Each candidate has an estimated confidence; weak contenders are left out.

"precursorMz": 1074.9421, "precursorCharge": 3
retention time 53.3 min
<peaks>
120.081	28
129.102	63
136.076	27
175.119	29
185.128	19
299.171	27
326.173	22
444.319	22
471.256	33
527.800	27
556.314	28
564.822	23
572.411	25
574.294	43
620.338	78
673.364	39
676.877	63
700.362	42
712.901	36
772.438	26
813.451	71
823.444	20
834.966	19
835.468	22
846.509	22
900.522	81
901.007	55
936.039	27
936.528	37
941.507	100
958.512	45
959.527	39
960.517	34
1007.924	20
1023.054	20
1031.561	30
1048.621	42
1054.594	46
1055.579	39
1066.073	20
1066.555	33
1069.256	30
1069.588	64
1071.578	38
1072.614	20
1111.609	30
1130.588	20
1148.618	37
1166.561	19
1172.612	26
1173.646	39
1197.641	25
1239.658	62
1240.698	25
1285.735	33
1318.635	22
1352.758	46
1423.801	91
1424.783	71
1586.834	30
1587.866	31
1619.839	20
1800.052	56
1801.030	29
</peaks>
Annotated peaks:
136.076 → immonium Y
185.128 → y2-H2O
299.171 → QLG internal
326.173 → PVE internal
444.319 → y4
471.256 → b8^2+
527.800 → b9^2+
556.314 → b10^2+
572.411 → y5
620.338 → b11^2+
676.877 → b12^2+
700.362 → b6
813.451 → b7
900.522 → y16^2+
936.039 → y17^2+
941.507 → b8
1023.054 → b19-NH3^2+
1031.561 → b19^2+
1048.621 → y9
1054.594 → b9
1069.256 → p-NH3^3+
1069.588 → p-NH3^3+ isotope
1111.609 → b10
1239.658 → b11
1352.758 → b12
1423.801 → b13
1800.052 → y16
Best candidate: TREEALLQLGQIAPVEQNALAEYLKKLAL
Estimated confidence: probable
Mods: none
Chemical formula: C145H244N38O44
Theoretical neutral mass: 3221.8024 Da
Precursor error: +0.7 ppm
Backbone bonds with an ion: 12 of 28
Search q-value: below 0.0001
Protein match: Polynucleotide adenylyltransferase/metal dependent phosphohydrolase (Amuc_1636, B2UM12)
Position in protein: 436-464
Neutral mass: 3221.804 Da
Order not fixed by the main ion series: T1-L6, P14-A19, A21-L24, K26-L29
Probably co-isolated: MDMAIDNALTLWVVGDQVR/2 at m/z 1074.03, with y1 175.119, y5 574.294, y6 673.364, y7 772.438, y8 958.512, y11 1285.735

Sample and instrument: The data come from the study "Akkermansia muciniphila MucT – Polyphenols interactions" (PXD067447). organism=Akkermansia muciniphila ATCC BAA-835. Digestion protease: trypsin. Spectra were acquired by HCD fragmentation; the instrument was Orbitrap Exploris 480.